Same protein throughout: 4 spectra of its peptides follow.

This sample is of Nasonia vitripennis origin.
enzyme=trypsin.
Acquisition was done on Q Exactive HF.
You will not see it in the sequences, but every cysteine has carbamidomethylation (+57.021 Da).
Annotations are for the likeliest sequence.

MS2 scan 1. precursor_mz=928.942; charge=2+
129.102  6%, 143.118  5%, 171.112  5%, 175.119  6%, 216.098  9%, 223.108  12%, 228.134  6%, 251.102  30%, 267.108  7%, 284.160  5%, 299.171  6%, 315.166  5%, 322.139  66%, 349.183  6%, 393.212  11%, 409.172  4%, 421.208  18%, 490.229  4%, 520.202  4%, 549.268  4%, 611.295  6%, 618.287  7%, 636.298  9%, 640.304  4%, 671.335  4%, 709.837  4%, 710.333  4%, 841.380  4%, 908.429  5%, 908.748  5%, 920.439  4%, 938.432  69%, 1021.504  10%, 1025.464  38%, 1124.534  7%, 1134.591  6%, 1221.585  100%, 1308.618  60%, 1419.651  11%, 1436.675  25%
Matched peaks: 175.119 is y1 +R | 349.183 is y3 +SS | 640.304 is y6 +SGF | 841.380 is y9 +GGS | 938.432 is y10 +P | 1025.464 is y11 +S | 1124.534 is y12 +V | 1221.585 is y13 +P | 611.295 is y13 2+ | 1308.618 is y14 +S | 1436.675 is y15 +Q | 251.102 is b2 +SY | 322.139 is b3 +A | 421.208 is b4 +V | 549.268 is b5 +Q | 636.298 is b6 +S | 1419.651 is y15-NH3 | 709.837 is y15-H2O 2+ | 710.333 is y15-NH3 2+ | 618.287 is b6-H2O | 223.108 is a2 | 393.212 is a4 | 143.118 is AV-CO internal | 171.112 is AV internal | 216.098 is QS internal | 228.134 is VQ internal | 284.160 is SPV internal | 299.171 is AVQ internal | 315.166 is VQS internal
Candidates:
- SYAVQSPVSPGGSSGFSSR (prob. 99%)

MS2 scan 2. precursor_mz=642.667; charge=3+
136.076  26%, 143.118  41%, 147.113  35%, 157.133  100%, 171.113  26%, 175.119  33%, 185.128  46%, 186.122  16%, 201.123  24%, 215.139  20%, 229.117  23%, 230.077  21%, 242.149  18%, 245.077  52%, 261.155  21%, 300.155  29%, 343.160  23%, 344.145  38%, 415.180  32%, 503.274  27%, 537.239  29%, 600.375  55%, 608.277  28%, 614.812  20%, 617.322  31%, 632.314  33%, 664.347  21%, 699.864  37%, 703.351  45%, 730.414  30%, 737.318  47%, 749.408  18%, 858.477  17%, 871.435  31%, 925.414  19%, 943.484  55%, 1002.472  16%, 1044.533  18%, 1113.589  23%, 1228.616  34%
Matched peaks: 147.113 is y1 +K | 600.375 is y5 | 943.484 is y9 | 1113.589 is y11 +GL | 1228.616 is y12 +D | 614.812 is y12 2+ | 664.347 is y13 2+ +V | 699.864 is y14 2+ +A | 871.435 is y17 2+ +DEV | 185.128 is b2 +AL | 300.155 is b3 +D | 157.133 is a2 | 143.118 is VA-CO internal | 171.113 is VA internal | 201.123 is LD-CO internal | 229.117 is LD internal | 230.077 is ND internal | 245.077 is DE internal | 343.160 is AVDG internal | 344.145 is DEV internal | 415.180 is DEVA internal
Candidates:
- ALDEVAVDGLGGNDPDKIK (prob. 99%)

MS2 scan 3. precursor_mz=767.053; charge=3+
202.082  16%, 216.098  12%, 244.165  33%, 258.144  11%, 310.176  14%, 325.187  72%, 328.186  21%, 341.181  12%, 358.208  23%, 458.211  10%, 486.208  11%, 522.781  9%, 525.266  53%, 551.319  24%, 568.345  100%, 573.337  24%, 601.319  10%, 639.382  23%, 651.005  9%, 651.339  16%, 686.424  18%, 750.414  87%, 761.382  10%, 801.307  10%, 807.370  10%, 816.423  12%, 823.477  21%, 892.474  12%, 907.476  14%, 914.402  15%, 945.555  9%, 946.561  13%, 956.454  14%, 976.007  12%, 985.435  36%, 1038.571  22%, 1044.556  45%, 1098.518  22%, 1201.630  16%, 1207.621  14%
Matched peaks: 573.337 is y5 | 686.424 is y6 +L | 823.477 is y7 +H | 1038.571 is y9 +SQ | 1201.630 is y10 +Y | 601.319 is y10 2+ | 907.476 is y16 2+ | 976.007 is y17 2+ +H | 651.005 is y17 3+ | 202.082 is b2 +SN | 486.208 is b4 +FH | 801.307 is b7 +GEE | 914.402 is b8 +L | 985.435 is b9 +A | 1098.518 is b10 +L | 807.370 is b14 2+ | 956.454 is b17 2+ +LGQ | 258.144 is y2-NH3 | 761.382 is precursor-NH3 3+ | 651.339 is y17 3+ isotope
Candidates:
- SNFHGEELALYSQHLGQLQK (prob. 99%)

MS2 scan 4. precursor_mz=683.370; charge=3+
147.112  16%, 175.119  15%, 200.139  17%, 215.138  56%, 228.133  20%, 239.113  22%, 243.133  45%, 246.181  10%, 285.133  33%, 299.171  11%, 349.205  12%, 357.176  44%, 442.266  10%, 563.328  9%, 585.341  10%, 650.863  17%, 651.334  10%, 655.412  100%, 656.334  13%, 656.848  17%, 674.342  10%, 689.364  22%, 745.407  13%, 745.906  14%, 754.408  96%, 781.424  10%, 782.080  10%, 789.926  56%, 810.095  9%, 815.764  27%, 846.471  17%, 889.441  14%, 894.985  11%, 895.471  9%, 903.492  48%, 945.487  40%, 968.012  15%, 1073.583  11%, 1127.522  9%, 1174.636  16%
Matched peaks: 147.112 is y1 +K | 349.205 is y3 +TT | 945.487 is y8 | 1073.583 is y9 +K | 1174.636 is y10 +T | 754.408 is y13 2+ +PVH | 789.926 is y14 2+ +A | 846.471 is y15 2+ +L | 903.492 is y16 2+ +N | 968.012 is y17 2+ +E | 243.133 is b2 +LE | 357.176 is b3 +N | 745.407 is y13-H2O 2+ | 894.985 is y16-NH3 2+ | 215.138 is a2 | 200.139 is NL-CO internal | 228.133 is NL internal | 239.113 is HT internal | 299.171 is NLA internal | 563.328 is PVHTK internal | 745.906 is y13-H2O 2+ isotope
Candidates:
- LENLAPVHTKPQELETTK (prob. 99%)

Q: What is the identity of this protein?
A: Microtubule-actin cross-linking factor 1 (A0A7M7Q4I4).